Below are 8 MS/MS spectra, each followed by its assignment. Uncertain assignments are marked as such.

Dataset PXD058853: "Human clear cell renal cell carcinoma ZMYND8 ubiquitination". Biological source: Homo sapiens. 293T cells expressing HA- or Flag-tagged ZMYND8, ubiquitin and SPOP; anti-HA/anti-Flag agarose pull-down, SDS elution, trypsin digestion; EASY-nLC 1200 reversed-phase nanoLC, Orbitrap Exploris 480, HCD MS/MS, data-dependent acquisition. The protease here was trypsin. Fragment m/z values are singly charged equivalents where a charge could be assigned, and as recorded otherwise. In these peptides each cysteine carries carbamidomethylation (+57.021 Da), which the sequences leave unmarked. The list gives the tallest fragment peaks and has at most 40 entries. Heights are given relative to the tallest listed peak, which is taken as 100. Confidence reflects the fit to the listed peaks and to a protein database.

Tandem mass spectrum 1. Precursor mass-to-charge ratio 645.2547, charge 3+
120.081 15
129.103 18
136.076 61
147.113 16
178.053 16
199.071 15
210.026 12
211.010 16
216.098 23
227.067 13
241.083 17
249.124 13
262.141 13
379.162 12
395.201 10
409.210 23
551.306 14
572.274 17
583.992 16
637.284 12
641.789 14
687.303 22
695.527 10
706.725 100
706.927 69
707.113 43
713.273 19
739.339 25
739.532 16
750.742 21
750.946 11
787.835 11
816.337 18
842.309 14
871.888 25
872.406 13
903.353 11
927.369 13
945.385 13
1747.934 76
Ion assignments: 147.113 y1 +K; 262.141 y2 +D; 409.210 y3 +F; 572.274 y4 +Y; 687.303 y5 +D; 816.337 y6 +E; 945.385 y7 +E; 787.835 y13^2; 129.103 y1-18; 927.369 y7-18; 227.067 b2-18; 713.273 b7-18; 842.309 b8-18; 120.081 imm F; 136.076 imm Y
Match: EDDGKGEEEEEDYFDK (high, 99%)
PTMs: none; Mass error: +2.0 ppm; Protein match: Zinc finger protein 106 (ZNF106, Q9H2Y7); Location: 54-69; Protein's organism: Homo sapiens

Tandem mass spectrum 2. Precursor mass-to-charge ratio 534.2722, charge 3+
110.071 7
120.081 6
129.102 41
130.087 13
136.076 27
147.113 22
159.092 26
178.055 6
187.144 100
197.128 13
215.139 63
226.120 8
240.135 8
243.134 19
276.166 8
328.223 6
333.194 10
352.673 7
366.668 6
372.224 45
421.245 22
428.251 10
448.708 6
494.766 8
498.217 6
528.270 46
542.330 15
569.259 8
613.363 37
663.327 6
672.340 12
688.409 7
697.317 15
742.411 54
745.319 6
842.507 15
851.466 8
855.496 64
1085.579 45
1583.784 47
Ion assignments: 147.113 y1 +K; 333.194 y2 +W; 688.409 y5 +IEI; 851.466 y6 +Y; 494.766 y7^2 +H; 1085.579 y8 +P; 672.340 y10^2 +EE; 129.102 y1-18; 130.087 y1-17; 663.327 y10-18^2; 240.135 b2-18; 498.217 b4-18; 366.668 b6-18^2; 569.259 b9-18^2; 528.270 parent-18^3; 110.071 imm H; 136.076 imm Y; 159.092 imm W
Match: EKEEPHYIEIWK (high, 99%)
PTMs: none; Mass error: +0.9 ppm; Protein match: Selenocysteine insertion sequence-binding protein 2 (SECISBP2, Q96T21); Location: 814-825; Protein's organism: Homo sapiens

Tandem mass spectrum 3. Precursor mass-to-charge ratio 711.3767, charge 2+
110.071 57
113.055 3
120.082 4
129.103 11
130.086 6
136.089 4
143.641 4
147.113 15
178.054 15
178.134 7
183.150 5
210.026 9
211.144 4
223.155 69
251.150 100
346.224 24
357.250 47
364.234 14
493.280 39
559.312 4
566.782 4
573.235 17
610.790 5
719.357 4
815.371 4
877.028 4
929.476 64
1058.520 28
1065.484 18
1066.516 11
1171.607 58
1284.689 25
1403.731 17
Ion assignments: 147.113 y1 +K; 357.250 y3 +PL; 559.312 y5 +SD; 929.476 y8 +PLC; 1058.520 y9 +E; 1171.607 y10 +L; 1284.689 y11 +L; 251.150 b2 +HL; 364.234 b3 +L; 493.280 b4 +E; 129.103 y1-18; 130.086 y1-17; 346.224 b3-18; 223.155 a2; 183.150 int(PL-28); 211.144 int(PL); 573.235 int(PLCSD); 110.071 imm H
Match: HLLEPLCSDPLK (high, 99%)
PTMs: only the fixed ones; Mass error: +0.3 ppm; Protein match: Protein TASOR (TASOR, Q9UK61); Location: 1132-1143; Protein's organism: Homo sapiens

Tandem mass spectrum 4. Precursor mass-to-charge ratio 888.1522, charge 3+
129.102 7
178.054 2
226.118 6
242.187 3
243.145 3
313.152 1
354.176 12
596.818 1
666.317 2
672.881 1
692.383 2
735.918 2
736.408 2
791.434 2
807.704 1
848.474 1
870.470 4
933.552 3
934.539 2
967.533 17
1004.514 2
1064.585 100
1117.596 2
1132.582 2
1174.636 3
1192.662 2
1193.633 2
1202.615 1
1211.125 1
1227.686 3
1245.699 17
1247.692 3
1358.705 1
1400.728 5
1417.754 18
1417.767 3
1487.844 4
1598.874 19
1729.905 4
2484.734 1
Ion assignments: 870.470 y8; 967.533 y9 +P; 1064.585 y10 +P; 1192.662 y11 +Q; 596.818 y11^2; 1417.754 y13 +PQ; 1729.905 y16 +PSQ; 1211.125 y22^2; 242.187 b2 +LK; 933.552 b8; 1245.699 b11 +PSQ; 735.918 b13^2 +PQ; 1598.874 b14 +Q; 848.474 b15^2 +P; 1174.636 y11-18; 1400.728 y13-17; 1202.615 y22-17^2; 1227.686 b11-18; 791.434 b14-17^2; 226.118 int(PQ); 313.152 int(QPS); 354.176 int(QQP); 666.317 int(PSQPQQ)
Match: LKPQPLQQPSQPQQPPPTQQAVAR (fairly high, 90%)
PTMs: none; Mass error: -0.1 ppm; Protein match: Ataxin-2-like protein (ATXN2L, Q8WWM7); Location: 2-25; Protein's organism: Homo sapiens

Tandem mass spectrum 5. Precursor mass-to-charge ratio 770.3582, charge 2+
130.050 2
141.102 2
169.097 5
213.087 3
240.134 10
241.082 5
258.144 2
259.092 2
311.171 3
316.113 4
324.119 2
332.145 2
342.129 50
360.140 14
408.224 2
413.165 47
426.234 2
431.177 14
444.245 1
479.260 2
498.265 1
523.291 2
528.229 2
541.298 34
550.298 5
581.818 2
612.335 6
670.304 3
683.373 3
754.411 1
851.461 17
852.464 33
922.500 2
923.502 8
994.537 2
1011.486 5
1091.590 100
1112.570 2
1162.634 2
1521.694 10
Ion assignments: 498.265 y4; 1011.486 y8
Match: QPSSEPEWTPEPR (low, 60%)

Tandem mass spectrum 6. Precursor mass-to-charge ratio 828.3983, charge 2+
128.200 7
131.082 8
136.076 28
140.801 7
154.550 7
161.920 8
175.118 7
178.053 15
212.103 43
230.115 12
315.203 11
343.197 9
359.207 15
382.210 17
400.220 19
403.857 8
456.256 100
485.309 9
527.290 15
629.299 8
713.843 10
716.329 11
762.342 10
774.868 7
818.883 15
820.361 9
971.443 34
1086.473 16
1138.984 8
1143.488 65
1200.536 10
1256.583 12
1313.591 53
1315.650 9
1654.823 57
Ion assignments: 175.118 y1 +R; 359.207 y3 +PS; 456.256 y4 +P; 527.290 y5 +A; 971.443 y9; 1086.473 y10 +D; 1143.488 y11 +G; 1256.583 y12 +L; 1313.591 y13 +G; 713.843 y14^2 +L; 230.115 b3 +ASA; 343.197 b4 +L; 400.220 b5 +G; 1200.536 b13; 212.103 b3-18; 382.210 b5-18; 131.082 a2; 315.203 a4
Match: ASALGLGDGEEEAPPSR (high, 99%)
PTMs: none; Mass error: +1.3 ppm; Protein match: Zinc finger protein 687 (ZNF687, Q8N1G0); Location: 1167-1183; Protein's organism: Homo sapiens

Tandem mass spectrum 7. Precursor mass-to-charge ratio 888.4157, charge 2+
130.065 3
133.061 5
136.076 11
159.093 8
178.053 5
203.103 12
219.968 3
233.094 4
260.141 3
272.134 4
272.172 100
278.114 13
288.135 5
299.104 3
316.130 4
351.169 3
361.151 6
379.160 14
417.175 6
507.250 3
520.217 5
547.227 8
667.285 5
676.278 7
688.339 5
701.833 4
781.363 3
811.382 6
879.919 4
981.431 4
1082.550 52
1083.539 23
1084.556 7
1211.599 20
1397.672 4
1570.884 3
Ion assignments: 272.172 y2 +PR; 1082.550 y9; 1211.599 y10 +E; 1397.672 y11 +W; 278.114 b2 +YN; 379.160 b3 +T; 361.151 b3-18; 547.227 b4-18; 676.278 b5-18; 351.169 a3; 260.141 int(TW-28); 288.135 int(TW); 316.130 int(WE); 417.175 int(TWE); 136.076 imm Y; 159.093 imm W
Match: YNTWEPEENILDPR (fairly high, 90%)
PTMs: none; Mass error: +0.3 ppm; Protein match: E3 SUMO-protein ligase CBX4 (CBX4, O00257); Location: 39-52; Protein's organism: Homo sapiens

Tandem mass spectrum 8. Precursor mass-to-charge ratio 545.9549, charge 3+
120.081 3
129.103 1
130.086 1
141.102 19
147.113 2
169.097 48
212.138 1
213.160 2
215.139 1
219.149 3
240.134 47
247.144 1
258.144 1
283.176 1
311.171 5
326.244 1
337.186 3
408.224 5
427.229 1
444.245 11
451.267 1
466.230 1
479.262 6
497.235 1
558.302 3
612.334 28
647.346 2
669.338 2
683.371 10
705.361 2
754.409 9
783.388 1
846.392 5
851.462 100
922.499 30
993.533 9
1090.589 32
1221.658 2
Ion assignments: 169.097 b2 +AP; 240.134 b3 +A; 337.186 b4 +P; 408.224 b5 +A; 479.262 b6 +A; 647.346 b8 +PA; 258.144 y3-18; 558.302 b7-18; 141.102 a2; 212.138 a3; 451.267 a6; 311.171 int(APAA)
Match: APAPAAPAGSRATSPGSGL (fairly high, 90%)
PTMs: none; Mass error: +3.2 ppm; Protein match: Trophoblast glycoprotein-like (TPBGL, P0DKB5); Location: 364-382; Protein's organism: Homo sapiens